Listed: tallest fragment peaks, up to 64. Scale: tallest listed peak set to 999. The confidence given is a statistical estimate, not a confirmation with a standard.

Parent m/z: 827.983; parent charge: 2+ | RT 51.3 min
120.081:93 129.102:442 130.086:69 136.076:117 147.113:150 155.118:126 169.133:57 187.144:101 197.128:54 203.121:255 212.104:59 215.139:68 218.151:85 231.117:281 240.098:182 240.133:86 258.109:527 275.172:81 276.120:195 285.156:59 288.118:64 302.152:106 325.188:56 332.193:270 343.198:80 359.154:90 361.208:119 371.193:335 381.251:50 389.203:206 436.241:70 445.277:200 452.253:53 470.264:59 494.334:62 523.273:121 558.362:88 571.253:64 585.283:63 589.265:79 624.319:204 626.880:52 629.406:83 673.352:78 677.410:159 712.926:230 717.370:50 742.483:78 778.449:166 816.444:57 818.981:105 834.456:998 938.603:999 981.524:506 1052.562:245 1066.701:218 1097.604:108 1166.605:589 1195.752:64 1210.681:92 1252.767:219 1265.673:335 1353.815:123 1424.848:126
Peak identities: y1-H2O = 129.102, y1-NH3 = 130.086, y1 = 147.113, internal PV-CO = 169.133, internal PV = 197.128, a2 = 203.121, y2 = 218.151, b2 = 231.117, y3 = 275.172, internal TGE = 288.118, b3 = 302.152, y4 = 332.193, internal ATGE = 359.154, internal PVLA = 381.251, y5 = 445.277, internal PVLAI = 494.334, y6 = 558.362, b6-H2O = 571.253, b6 = 589.265, y13²⁺ = 626.880, y7 = 629.406, y14²⁺ = 677.410, y15²⁺ = 712.926, y8 = 742.483, y16²⁺ = 778.449, precursor-H2O²⁺ = 818.981, y10 = 938.603, y11 = 1066.701, b11 = 1097.604, y12 = 1195.752, b12 = 1210.681, y13 = 1252.767, y14 = 1353.815, y15 = 1424.848
Peptide matches:
* VMATGEKPVLAILGGAK, 0.99
Formula: C74H131N19O21S | Monoisotopic mass: 1653.9488 Da | Intensity explained: 48% | Precursor neutral mass: 1653.951 Da | Stretches of unproven order: P8-V9

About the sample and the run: Species: Maribacter sp. MAR_2009_72. Experimental condition: strain: MAR_2009_72 (DSM 29384); material: cells; medium: HaHa_100V with 0.3 g/L casamino acids; treatment: galactose; dose: 2 g/L; time: harvest at OD600 0.25. The sample was digested using trypsin. Fragmentation by HCD; spectra measured on Q Exactive HF.